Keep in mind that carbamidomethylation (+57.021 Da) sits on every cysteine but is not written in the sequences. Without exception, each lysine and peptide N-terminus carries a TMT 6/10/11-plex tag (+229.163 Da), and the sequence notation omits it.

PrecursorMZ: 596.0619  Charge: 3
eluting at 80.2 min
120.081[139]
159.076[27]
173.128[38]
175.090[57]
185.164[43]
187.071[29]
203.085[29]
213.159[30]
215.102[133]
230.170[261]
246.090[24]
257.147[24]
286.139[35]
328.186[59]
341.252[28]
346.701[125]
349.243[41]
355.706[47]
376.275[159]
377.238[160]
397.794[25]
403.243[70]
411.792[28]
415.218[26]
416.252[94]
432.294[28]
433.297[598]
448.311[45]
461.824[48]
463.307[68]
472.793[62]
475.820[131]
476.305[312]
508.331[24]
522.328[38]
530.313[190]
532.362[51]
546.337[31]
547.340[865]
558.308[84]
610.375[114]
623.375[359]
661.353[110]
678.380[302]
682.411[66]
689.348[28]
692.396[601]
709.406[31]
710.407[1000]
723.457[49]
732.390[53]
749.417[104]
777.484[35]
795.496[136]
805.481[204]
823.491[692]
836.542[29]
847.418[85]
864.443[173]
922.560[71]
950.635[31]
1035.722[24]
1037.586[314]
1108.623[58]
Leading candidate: RPLILQLIFSK
Match probability: 0.90
Calculated mass: 1785.1646 Da; Precursor mass error: -0.4 ppm; Matched intensity: 12%; Backbone bonds with an ion: 6 of 10; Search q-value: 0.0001; Precursor neutral mass: 1785.164 Da; Residues whose order the peaks leave open: R1-L5
Peak labels: 120.081 = imm F, 230.170 = whole tag, 376.275 = y1, 411.792 = b5++, 463.307 = y2, 475.820 = b6++, 532.362 = b7++, 610.375 = y3, 723.457 = y4, 836.542 = y5, 950.635 = b6

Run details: This sample is of Mus musculus origin. The peptides result from digestion with trypsin. Data were collected with HCD fragmentation on Orbitrap Exploris 240.